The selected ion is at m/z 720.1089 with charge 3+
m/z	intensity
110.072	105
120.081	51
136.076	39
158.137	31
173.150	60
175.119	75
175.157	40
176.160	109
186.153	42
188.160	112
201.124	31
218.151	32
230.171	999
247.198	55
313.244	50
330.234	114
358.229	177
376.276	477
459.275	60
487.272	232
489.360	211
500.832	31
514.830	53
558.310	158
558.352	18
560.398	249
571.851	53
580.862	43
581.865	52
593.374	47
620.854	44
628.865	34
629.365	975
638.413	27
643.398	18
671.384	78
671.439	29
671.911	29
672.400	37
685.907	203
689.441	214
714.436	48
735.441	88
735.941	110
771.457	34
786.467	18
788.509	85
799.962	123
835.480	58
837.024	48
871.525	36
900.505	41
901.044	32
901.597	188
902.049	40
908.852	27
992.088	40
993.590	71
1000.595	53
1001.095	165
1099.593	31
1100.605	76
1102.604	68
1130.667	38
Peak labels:
| m/z | ion |
|---|---|
| 376.276 | y1 +K[TMT6plex] |
| 489.360 | y2 +L |
| 560.398 | y3 +A |
| 689.441 | y4 +E |
| 788.509 | y5 +V |
| 901.597 | y6 +L |
| 1130.667 | y8 +ND |
| 901.044 | y12++ |
| 358.229 | b1 +[TMT6plex]-Q |
| 487.272 | b2 +E |
| 558.310 | b3 +A |
| 514.830 | b5++ +LK[TMT6plex] |
| 571.851 | b6++ +N |
| 629.365 | b7++ +D |
| 685.907 | b8++ +L |
| 735.441 | b9++ +V |
| 799.962 | b10++ +E |
| 835.480 | b11++ +A |
| 620.854 | b7-NH3++ |
| 330.234 | a1 |
| 459.275 | a2 |
| 714.436 | prec-NH3+++ |
| 230.171 | whole tag |
| 735.941 | b9++ isotope |
Best candidate: [TMT6plex]-QEALK[TMT6plex]NDLVEALK[TMT6plex] [high, 99%]
Molecular formula: C88[13C]12H171N20[15N]3O28
Share of listed intensity explained: 71%
Bond coverage: 11 of 12
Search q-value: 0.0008

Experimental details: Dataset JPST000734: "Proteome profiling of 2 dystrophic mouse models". Sampled organism(s): Mus musculus. Conditions of this sample: strain: C57BL/6 background; material: tibialis anterior muscle; health: mixed: healthy and Duchenne muscular dystrophy models; time: 80 weeks of age; multiplexed genotypes: wild type, mdx, mdx52 (3 mice each); fraction: IEF fraction 61. The digesting enzyme was trypsin. MS/MS on Q Exactive, fragmentation by HCD.